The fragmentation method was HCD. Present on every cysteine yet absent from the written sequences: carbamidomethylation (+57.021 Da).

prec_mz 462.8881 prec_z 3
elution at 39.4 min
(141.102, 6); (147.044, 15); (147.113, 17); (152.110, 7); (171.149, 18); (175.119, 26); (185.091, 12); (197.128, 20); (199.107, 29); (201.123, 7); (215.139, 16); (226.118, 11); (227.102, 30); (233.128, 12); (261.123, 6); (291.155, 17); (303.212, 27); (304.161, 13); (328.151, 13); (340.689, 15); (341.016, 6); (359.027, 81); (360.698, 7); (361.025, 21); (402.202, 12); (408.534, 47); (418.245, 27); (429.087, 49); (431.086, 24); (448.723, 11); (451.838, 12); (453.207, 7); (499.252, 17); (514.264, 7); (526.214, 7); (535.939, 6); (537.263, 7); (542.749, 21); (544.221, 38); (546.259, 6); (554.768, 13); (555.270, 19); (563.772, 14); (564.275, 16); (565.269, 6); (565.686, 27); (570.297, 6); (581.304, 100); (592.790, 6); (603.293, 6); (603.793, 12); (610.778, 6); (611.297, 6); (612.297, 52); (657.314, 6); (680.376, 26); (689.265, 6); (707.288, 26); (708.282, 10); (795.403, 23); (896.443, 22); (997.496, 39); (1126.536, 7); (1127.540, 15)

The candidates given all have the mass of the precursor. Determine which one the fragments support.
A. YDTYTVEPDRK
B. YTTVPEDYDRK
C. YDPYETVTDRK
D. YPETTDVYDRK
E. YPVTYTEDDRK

D, peptide YPETTDVYDRK. Looking at matched b and y ions, we get 5 for A, 7 for B, 5 for C, 18 for D and 8 for E.

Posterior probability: 99%
Fragment matches: y1 at 147.113, y2++ at 152.110, PE-CO internal at 199.107, PE internal at 227.102, a2 at 233.128, b2 at 261.123, y4++ at 291.155, y2 at 303.212, PET internal at 328.151, y5++ at 340.689, y10+++ at 408.534, y3 at 418.245, y7++ at 448.723, y8++ at 499.252, PETTD internal at 544.221, y9-H2O++ at 554.768, y9++ at 563.772, y4-NH3 at 564.275, y4 at 581.304, y10-H2O++ at 603.293, y10-NH3++ at 603.793, y10++ at 612.297, y5 at 680.376, b6 at 707.288, y6 at 795.403, y7 at 896.443, y8 at 997.496, y9 at 1126.536